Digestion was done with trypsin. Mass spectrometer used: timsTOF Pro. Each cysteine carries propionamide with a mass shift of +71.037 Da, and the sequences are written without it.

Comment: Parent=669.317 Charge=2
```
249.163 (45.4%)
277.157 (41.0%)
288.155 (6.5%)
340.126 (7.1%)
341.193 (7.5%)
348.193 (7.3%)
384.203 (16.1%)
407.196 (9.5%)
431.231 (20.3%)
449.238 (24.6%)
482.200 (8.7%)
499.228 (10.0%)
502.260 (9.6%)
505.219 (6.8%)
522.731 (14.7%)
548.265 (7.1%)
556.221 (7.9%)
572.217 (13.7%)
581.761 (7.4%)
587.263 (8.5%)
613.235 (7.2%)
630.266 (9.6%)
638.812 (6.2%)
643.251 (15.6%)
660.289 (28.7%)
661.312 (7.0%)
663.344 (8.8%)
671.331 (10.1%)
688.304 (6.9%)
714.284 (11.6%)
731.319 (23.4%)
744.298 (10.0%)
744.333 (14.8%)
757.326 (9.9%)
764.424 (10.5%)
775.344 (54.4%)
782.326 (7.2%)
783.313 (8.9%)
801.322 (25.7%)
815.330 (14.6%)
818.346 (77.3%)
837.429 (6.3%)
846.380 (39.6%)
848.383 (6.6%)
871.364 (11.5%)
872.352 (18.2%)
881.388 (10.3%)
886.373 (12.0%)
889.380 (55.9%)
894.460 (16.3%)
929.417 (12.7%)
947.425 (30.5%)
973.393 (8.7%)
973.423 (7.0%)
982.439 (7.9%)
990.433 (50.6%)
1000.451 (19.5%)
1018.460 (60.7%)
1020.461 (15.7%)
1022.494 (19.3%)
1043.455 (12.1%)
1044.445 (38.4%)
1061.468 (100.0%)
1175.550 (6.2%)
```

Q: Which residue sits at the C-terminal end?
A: Arginine, i.e. R.

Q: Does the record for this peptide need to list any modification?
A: Yes - citrullination on R12.

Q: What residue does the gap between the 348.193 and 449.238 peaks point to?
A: That is a gap of 101.045, so it matches threonine (T) (residue mass 101.048).

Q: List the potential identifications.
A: YLATASTMDHAR[Deamidated], probability 90%

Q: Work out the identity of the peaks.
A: 384.203 [y3+] | 499.228 [y4+] | 630.266 [y5+] | 731.319 [y6+] | 818.346 [y7+] | 889.380 [y8+] | 990.433 [y9+] | 1061.468 [y10+] | 277.157 [b2+] | 348.193 [b3+] | 449.238 [b4+] | 581.761 [b11++] | 482.200 [y4-NH3+] | 613.235 [y5-NH3+] | 714.284 [y6-NH3+] | 801.322 [y7-NH3+] | 871.364 [y8-H2O+] | 872.352 [y8-NH3+] | 973.393 [y9-NH3+] | 1043.455 [y10-H2O+] | 1044.445 [y10-NH3+] | 522.731 [y10-NH3++] | 431.231 [b4-H2O+] | 502.260 [b5-H2O+] | 249.163 [a2+]

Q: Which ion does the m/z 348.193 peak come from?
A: The signal at m/z 348.193 is annotated b3+: the first 3 residues (YLA), charge 1+.

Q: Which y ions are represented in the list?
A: y3, y4, y5, y6, y7, y8, y9 and y10.